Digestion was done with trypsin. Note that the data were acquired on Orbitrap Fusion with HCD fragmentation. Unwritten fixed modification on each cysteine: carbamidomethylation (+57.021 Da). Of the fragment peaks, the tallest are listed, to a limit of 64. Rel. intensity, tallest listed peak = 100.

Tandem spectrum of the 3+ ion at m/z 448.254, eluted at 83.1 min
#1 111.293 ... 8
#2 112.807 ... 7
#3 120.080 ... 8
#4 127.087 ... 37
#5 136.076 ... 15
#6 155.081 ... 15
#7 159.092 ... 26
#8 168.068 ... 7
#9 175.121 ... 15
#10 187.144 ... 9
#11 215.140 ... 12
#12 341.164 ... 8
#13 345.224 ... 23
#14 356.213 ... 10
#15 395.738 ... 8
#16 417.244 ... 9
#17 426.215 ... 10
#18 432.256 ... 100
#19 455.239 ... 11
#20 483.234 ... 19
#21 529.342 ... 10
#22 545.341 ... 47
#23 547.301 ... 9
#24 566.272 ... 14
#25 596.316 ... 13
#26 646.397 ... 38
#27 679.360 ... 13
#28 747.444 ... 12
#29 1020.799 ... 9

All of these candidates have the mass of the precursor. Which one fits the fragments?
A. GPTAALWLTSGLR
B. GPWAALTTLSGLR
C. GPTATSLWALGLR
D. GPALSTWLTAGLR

Best fit: B
b and y ions with a match: 5 for A, 10 for B, 4 for C and 3 for D.

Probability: 99%
Peak annotations: 175.12: y1 | 345.22: y3 | 432.26: y4 | 545.34: y5 | 646.40: y6 | 747.44: y7 | 155.08: b2 | 341.16: b3 | 483.23: b5 | 596.32: b6 | 679.36: b7-18 | 127.09: a2 | 455.24: a5 | 187.14: int LT-28 | 215.14: int LT | 426.22: int PWAA | 159.09: imm. W